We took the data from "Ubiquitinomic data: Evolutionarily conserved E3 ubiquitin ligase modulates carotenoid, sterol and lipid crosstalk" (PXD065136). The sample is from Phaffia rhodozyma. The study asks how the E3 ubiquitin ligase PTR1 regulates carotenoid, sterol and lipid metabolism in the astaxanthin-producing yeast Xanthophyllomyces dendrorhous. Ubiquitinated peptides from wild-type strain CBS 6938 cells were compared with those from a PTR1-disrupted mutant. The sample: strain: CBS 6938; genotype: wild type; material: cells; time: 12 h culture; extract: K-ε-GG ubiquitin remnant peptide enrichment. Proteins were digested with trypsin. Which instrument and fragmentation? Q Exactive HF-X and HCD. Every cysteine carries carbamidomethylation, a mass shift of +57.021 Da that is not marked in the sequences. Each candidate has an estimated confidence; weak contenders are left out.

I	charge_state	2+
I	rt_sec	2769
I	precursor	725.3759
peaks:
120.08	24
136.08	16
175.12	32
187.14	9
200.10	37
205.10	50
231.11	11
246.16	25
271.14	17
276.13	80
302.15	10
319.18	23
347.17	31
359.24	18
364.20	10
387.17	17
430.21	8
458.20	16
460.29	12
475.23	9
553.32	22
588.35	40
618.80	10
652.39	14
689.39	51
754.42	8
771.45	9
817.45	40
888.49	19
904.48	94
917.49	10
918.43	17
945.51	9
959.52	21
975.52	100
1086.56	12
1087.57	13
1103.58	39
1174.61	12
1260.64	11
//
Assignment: FGAAQASQTGATLAR
Posterior probability: 99%
Mods: none | Chemical formula: C61H100N20O21 | Monoisotopic mass: 1448.7372 Da | Bonds covered: 12 of 14 | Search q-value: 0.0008 | Organism: Phaffia rhodozyma | Measured neutral mass: 1448.737 Da
Ion assignments:
ion	m/z
Imm-F	120.08
y1+	175.12
int(AQ)	200.10
b2+	205.10
y2+	246.16
int(AAQ)	271.14
b3+	276.13
a4+	319.18
b4+	347.17
y3+	359.24
b5-NH3+	458.20
y4+	460.29
b5+	475.23
y6+	588.35
y7+	689.39
y8+	817.45
y9+	904.48
y10+	975.52
y11-NH3+	1086.56
y11-NH3+ isotope	1087.57
y11+	1103.58
y12+	1174.61